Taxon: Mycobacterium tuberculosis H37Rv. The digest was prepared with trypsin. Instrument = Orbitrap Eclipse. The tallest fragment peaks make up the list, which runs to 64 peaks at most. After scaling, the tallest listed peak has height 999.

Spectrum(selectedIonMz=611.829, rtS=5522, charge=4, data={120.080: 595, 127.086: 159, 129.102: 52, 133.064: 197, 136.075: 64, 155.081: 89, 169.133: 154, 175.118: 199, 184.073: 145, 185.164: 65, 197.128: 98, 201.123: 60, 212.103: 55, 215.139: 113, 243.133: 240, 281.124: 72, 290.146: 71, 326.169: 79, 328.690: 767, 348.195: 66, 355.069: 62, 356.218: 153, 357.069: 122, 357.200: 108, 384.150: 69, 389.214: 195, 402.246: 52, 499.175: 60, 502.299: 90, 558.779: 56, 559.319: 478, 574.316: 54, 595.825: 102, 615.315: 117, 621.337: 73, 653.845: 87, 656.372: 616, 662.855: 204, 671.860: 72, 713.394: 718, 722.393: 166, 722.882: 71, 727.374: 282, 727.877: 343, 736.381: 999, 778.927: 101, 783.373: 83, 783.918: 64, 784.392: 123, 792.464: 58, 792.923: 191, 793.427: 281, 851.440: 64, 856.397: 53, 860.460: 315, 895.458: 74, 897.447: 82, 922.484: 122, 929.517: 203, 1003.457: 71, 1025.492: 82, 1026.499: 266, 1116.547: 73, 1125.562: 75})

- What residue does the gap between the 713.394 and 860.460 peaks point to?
  The step is 147.066; phenylalanine (F) has residue mass 147.068 and matches it.

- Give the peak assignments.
    120.08 imm F
  127.09 internal GP-CO
  155.08 internal GP
  175.12 y1
  201.12 internal IS
  212.10 internal GPG
  215.14 a2
  243.13 b2
  290.15 y2
  328.69 y6++
  348.20 y7-H2O++
  356.22 b3
  357.20 y7++
  389.21 y3
  502.30 y4
  559.32 y5
  621.34 b12++
  656.37 y6
  662.86 b13-H2O++
  671.86 b13++
  713.39 y7
  727.37 b14-H2O++
  727.88 b14-H2O++ iso1
  736.38 b14++
  783.92 b15-H2O++
  792.46 b7
  792.92 b15++
  793.43 b15++ iso1
  860.46 y8
  929.52 b8

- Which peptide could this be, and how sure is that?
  {"LEIISHVHPAGSTEIFGPGLVDR": "confident, 99%"}

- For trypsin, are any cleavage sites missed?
  None.